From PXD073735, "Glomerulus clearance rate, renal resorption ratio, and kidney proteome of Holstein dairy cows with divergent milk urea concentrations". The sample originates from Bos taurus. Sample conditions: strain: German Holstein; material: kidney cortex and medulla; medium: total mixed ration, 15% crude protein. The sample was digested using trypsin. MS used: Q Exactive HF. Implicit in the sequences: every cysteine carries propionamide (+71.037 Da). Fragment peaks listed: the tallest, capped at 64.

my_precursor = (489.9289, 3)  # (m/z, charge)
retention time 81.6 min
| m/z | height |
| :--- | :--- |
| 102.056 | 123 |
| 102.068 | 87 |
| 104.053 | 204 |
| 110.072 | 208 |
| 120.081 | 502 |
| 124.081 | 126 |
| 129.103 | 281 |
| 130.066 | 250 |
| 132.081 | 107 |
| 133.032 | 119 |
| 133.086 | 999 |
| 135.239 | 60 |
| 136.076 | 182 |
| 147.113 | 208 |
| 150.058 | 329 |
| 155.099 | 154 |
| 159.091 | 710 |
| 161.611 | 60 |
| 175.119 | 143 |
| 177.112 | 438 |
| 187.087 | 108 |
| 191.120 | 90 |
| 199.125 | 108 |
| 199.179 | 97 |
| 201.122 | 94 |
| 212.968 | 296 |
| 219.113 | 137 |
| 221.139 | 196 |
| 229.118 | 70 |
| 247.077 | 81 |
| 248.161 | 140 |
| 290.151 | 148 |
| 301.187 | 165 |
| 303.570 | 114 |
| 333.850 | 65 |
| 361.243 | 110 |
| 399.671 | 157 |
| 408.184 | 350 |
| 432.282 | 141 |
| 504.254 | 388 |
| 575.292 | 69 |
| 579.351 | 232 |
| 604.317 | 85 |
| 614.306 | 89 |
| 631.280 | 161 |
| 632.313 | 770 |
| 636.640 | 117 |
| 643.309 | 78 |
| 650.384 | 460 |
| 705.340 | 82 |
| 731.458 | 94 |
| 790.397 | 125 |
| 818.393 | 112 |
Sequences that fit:
1. RAFEAGWAFALTK 99%
Elemental formula: C70H102N18O17
Calculated monoisotopic mass: 1466.7670 Da
Matched intensity: 43%
Measured neutral mass: 1466.765 Da
Stretches of unproven order: R1-E4
Fragment ions:
632.313 b(6)
159.091 imm W
120.081 imm F
650.384 y(6)
504.254 b(4)
129.103 y(1)-H2O
579.351 y(5)
147.113 y(1)
290.151 int. AFA
432.282 y(4)
248.161 y(2)
790.397 a(7)
102.056 imm E
818.393 b(7)
361.243 y(3)
614.306 b(6)-H2O
604.317 a(6)
575.292 b(5)